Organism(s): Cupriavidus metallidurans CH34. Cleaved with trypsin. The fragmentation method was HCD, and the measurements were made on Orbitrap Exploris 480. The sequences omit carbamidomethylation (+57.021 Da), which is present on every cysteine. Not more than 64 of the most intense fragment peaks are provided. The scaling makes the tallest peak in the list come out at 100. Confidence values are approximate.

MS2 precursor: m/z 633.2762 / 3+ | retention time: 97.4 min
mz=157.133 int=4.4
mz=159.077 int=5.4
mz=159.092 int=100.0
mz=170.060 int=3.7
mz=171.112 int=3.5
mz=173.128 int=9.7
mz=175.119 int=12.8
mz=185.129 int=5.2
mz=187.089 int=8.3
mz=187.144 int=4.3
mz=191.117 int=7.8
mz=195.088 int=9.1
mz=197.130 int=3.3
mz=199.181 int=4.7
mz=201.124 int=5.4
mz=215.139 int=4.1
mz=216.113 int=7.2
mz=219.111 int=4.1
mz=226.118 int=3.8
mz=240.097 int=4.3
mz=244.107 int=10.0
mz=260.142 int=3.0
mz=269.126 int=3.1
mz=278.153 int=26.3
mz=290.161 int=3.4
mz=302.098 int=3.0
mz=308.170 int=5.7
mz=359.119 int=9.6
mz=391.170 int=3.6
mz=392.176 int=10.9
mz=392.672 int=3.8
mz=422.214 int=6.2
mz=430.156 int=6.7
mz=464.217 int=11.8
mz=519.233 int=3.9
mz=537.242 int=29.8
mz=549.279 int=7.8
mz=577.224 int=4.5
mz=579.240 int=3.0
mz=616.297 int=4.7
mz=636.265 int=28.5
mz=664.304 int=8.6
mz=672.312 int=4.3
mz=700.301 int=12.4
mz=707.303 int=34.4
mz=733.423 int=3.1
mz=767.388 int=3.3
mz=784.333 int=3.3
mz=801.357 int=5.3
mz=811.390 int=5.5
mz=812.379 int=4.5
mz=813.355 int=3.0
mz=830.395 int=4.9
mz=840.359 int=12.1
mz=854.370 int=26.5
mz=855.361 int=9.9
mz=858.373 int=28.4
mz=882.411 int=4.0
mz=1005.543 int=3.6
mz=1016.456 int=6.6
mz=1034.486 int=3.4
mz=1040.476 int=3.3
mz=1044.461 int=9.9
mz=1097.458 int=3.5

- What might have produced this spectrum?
  HGLNDYTGWFAGDADMK 99%

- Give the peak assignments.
  - int. TG, 159.077
- Imm-W, 159.092
- int. GL, 171.112
- int. FA-CO, 191.117
- b2, 195.088
- int. GW-CO, 216.113
- int. FA, 219.111
- int. GW, 244.107
- y2-H2O, 260.142
- b5^2+, 269.126
- y2, 278.153
- b3-H2O, 290.161
- int. DAD, 302.098
- b3, 308.170
- int. GDAD, 359.119
- b7-H2O^2+, 392.176
- b7-NH3^2+, 392.672
- b4, 422.214
- y4, 464.217
- b5-H2O, 519.233
- b5, 537.242
- y5, 579.240
- y6, 636.265
- a6, 672.312
- b6, 700.301
- y7, 707.303
- b7-NH3, 784.333
- b7, 801.357
- b8-H2O, 840.359
- y8, 854.370
- b8, 858.373
- a9, 1016.456
- b9, 1044.461
- y10, 1097.458

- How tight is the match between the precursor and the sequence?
  The theoretical value, m/z 633.2773, yields a relative error of -1.8 ppm.

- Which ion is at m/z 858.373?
  The ion b8 gives the peak at m/z 858.373; it corresponds to the first 8 residues (HGLNDYTG), charge 1+.

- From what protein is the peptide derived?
  Phospholipid-binding protein (ybhB, Q1LRC1), residues 129 to 145.

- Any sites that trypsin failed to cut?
  It has none.